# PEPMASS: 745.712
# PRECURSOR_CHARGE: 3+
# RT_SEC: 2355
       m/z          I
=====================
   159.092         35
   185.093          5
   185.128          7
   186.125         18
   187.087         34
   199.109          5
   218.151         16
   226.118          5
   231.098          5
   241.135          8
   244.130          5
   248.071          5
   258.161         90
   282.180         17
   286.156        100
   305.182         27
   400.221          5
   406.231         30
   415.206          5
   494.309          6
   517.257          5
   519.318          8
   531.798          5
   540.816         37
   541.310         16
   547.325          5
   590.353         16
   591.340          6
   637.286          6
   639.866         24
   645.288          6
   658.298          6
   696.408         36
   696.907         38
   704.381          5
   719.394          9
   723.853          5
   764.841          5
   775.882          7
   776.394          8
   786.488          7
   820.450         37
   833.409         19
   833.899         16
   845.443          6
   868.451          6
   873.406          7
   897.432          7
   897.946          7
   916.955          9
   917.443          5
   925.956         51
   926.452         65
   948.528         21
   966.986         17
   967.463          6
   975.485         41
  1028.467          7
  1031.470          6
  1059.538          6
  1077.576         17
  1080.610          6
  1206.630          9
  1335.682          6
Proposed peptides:
1. VWVGKDSQEEEKTEALTSAK	confident, 99%
PTMs: none
Calculated mass: 2234.1067 Da
Species: Homo sapiens
Observed mass: 2234.114 Da
Marked peaks: imm(W) 159.092; internal-AL 185.128; internal-GK 186.125; y(2) 218.151; internal-TE 231.098; internal-KD 244.130; a(2) 258.161; b(2) 286.156; y(3) 305.182; internal-VGKD 400.221; y(4) 406.231; y(5) 519.318; y(6) 590.353; y(7) 719.394; y(13)-NH3++ 723.853; y(14)++ 775.882; y(8) 820.450; y(15)++ 833.409; y(16)++ 897.432; y(17)-H2O++ 916.955; y(17)-NH3++ 917.443; y(17)++ 925.956; y(17)++ M+1 926.452; y(9) 948.528; y(18)-NH3++ 966.986; y(18)++ 975.485; y(19)-H2O++ 1059.538; y(10) 1077.576; y(11) 1206.630; y(12) 1335.682

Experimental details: Species: Homo sapiens. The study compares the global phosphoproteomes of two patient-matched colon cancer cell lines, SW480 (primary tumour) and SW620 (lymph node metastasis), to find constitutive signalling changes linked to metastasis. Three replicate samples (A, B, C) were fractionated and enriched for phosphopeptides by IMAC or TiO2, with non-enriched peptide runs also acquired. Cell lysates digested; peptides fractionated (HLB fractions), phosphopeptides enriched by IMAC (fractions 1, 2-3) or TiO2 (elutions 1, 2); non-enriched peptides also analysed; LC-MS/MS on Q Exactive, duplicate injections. Sample conditions: material: cultured colon cancer cells; method: Q Exactive LC-MS/MS. Ion dissociation was performed by HCD.